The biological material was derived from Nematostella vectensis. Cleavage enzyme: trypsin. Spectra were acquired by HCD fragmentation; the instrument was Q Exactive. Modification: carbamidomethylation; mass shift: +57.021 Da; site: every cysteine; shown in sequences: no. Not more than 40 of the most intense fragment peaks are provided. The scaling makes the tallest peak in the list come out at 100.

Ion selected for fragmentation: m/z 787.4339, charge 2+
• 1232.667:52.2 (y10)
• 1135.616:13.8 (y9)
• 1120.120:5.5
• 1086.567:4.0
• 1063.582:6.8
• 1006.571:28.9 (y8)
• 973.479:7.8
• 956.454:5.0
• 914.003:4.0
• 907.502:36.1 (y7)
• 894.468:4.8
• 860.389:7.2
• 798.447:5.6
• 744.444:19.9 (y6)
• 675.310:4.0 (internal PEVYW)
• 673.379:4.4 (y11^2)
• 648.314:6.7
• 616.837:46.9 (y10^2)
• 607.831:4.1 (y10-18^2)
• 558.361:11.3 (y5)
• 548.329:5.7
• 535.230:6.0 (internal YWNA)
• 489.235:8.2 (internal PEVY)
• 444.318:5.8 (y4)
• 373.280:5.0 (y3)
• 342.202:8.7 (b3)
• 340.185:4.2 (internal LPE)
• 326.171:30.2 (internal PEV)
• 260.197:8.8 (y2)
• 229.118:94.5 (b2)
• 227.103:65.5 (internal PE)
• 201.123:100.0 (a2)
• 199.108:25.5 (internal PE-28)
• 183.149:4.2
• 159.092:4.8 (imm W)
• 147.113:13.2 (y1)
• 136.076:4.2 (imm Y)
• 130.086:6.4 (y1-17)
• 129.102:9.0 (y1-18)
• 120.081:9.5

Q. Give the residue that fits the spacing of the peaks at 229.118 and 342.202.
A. Gap: 113.084 | Match: leucine or isoleucine (L/I) | Residue mass: 113.084

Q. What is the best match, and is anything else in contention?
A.
- DILPEVYWNALIK [near certain, 99%]

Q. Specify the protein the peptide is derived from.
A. Sulfide:quinone oxidoreductase, mitochondrial (NEMVEDRAFT_v1g157740, A7REX4), residues 412 to 424.

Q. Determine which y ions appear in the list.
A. y1, y2, y3, y4, y5, y6, y7, y8, y9, y10 and y11.